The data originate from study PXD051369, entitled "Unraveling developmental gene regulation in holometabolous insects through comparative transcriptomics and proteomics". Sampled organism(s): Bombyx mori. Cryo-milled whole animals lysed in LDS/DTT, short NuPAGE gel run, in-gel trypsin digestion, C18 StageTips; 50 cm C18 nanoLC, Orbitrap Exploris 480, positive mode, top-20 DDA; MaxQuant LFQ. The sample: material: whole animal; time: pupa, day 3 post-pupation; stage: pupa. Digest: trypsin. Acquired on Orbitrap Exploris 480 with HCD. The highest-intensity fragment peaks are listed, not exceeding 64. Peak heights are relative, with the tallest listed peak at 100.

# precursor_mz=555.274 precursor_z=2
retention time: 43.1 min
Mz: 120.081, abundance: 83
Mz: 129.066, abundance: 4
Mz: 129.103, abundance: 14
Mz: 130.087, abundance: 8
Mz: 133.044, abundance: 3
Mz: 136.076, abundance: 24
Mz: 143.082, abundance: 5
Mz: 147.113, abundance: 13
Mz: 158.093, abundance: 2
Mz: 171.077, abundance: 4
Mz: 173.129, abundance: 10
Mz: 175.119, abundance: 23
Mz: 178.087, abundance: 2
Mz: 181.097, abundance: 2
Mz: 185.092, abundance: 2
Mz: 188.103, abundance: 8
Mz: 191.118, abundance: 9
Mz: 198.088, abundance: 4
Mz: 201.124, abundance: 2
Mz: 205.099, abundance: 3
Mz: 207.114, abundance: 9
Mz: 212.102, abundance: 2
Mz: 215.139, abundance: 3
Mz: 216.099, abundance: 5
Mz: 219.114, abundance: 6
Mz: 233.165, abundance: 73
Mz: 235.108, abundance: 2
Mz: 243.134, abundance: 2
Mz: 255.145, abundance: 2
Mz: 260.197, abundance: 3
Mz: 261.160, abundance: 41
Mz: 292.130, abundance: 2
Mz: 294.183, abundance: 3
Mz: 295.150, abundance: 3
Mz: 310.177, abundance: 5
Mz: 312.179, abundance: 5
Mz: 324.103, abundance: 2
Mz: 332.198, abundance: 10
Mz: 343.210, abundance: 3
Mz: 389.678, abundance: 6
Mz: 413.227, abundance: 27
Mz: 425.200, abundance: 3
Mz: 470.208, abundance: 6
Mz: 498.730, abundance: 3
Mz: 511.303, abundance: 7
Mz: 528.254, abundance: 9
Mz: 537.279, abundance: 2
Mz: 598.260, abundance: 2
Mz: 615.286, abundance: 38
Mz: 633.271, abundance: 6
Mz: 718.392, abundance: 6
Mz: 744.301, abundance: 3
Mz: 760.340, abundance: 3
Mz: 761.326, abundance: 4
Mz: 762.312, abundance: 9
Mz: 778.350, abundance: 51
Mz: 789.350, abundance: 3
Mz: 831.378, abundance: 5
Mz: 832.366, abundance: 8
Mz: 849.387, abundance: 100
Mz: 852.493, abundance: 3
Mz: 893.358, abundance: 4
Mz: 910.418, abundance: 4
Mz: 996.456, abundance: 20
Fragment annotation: 120.081 -> imm. F; 136.076 -> imm. Y; 158.093 -> y1-NH3; 175.119 -> y1; 191.118 -> FA-CO internal; 207.114 -> AY-CO internal; 219.114 -> FA internal; 233.165 -> a2; 235.108 -> AY internal; 261.160 -> b2; 295.150 -> y2-NH3; 312.179 -> y2; 332.198 -> b3; 389.678 -> y6++; 413.227 -> y3; 425.200 -> y7++; 498.730 -> y8++; 528.254 -> y4; 598.260 -> y5-NH3; 615.286 -> y5; 760.340 -> y6-H2O; 761.326 -> y6-NH3; 778.350 -> y6; 831.378 -> y7-H2O; 832.366 -> y7-NH3; 849.387 -> y7; 996.456 -> y8
Top candidate: LFAYSDTHR, probability 0.99
Molecular formula: C50H72N14O15 | Calculated monoisotopic mass: 1108.5302 Da | Explained intensity: 77% | Backbone bonds with an ion: 8 of 8 | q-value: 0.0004 | Precursor neutral mass: 1108.533 Da